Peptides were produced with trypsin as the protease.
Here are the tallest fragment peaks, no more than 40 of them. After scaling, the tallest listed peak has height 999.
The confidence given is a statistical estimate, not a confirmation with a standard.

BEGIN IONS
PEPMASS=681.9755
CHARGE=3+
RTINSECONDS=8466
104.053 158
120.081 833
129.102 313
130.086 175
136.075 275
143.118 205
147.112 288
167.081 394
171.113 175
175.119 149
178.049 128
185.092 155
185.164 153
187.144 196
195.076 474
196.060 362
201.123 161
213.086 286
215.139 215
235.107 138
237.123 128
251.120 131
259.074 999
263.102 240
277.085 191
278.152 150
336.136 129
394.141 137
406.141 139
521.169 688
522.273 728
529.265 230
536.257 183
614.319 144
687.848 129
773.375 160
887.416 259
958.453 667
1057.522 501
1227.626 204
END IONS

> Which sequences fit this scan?
EM[Oxidation]FDMFGIVANNHPFMK (prob. 99%)

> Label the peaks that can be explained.
imm M = 104.05 | imm F = 120.08 | y1-18 = 129.10 | y1-17 = 130.09 | int. GI-28 = 143.12 | y1 = 147.11 | int. GI = 171.11 | b2-64 = 213.09 | int. FD-28 = 235.11 | b2-18 = 259.07 | int. FD = 263.10 | b2 = 277.09 | y2 = 278.15 | int. MFG = 336.14 | int. FDM = 394.14 | b3-18 = 406.14 | b4-18 = 521.17 | y4 = 522.27 | y9^2+ = 529.27 | y11^2+ = 614.32 | y12^2+ = 687.85 | y6 = 773.38 | y7 = 887.42 | y8 = 958.45 | y9 = 1057.52 | y11 = 1227.63

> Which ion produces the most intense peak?
Identity of m/z 259.074: b2-18 - the first 2 residues (EM), charge 1+ after loss of water.

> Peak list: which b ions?
b2.